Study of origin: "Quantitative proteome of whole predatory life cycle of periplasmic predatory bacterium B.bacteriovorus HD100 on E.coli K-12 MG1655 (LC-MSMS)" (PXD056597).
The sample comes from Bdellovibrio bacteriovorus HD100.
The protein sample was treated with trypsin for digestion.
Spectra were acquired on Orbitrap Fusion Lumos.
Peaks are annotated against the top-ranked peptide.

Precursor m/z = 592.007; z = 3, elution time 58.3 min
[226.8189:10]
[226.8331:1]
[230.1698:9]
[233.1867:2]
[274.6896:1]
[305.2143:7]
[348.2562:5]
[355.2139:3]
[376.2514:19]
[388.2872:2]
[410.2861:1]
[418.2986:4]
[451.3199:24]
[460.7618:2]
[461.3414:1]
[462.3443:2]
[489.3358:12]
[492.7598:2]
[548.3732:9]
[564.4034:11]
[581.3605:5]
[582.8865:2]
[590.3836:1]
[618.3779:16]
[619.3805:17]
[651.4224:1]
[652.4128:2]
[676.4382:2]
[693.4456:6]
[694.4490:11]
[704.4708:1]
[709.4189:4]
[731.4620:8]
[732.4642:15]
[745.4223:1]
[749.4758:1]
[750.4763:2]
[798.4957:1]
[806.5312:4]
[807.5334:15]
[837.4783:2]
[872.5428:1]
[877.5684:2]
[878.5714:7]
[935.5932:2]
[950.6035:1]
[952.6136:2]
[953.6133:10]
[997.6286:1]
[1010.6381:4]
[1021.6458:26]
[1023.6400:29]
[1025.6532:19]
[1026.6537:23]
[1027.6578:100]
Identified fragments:
274.6896  y2++
305.2143  tag ion
418.2986  b1
451.3199  y1
460.7618  y5-NH3++
548.3732  y2
581.3605  b2
709.4189  b3
837.4783  b4
Suggested sequence: (+304.21)-IYQQM(+15.99)LEPK(+304.21)
Chance of being right: 0.90
Other possibilities: none close
PTMs: a TMTpro tag on the N-terminus, oxidation on M5 and a TMTpro tag on K9
Chemical formula: C68[13C]14H134N14[15N]4O22S
Calculated mass: 1772.9992 Da
Species: Bdellovibrio bacteriovorus
Observed mass: 1772.999 Da
Order taken from the database: M5-E7